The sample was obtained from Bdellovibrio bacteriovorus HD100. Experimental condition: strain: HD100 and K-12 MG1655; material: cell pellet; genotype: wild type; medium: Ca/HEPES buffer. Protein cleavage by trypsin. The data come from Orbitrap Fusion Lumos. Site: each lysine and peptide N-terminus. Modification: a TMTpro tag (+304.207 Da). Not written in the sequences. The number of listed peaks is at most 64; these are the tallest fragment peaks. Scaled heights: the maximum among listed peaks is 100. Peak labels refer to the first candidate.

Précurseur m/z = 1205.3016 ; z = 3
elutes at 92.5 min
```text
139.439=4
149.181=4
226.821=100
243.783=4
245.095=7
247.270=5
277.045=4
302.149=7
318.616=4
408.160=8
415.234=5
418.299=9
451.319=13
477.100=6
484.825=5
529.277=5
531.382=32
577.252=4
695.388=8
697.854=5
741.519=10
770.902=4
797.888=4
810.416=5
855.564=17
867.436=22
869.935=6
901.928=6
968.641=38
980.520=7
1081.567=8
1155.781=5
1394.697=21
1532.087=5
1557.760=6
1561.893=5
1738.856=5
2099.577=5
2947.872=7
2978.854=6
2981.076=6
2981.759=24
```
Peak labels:
  451.319 y1 +K
  695.388 y3 +ED
  810.416 y4 +D
  867.436 y5 +G
  980.520 y6 +I
  1081.567 y7 +T
  1394.697 y10 +PSE
  697.854 y10^2
  1557.760 y11 +Y
  418.299 b1 +L
  531.382 b2 +L
  741.519 b4 +PL
  855.564 b5 +N
  968.641 b6 +I
  245.095 internal PM[Oxidation]
  302.149 internal PGF
  408.160 internal PM[Oxidation]Y
  415.234 internal IPGF
  529.277 internal PGFIN
Interpretation: LLPLNIPGFINTTNPM[Oxidation]YPSETIGDEDK (prob. 98%)
Monoisotopic mass: 3612.8882 Da; Backbone bonds with an ion: 13 of 26; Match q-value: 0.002; From protein: Prepilin-type N-terminal cleavage/methylation domain-containing protein (Bd2724, Q6MJP6); Location: 216-242; Protein's organism: Bdellovibrio bacteriovorus; Precursor neutral mass: 3612.883 Da; Residues the ladder does not order: P3-L4, P7-M16, P18-E20, E25-D26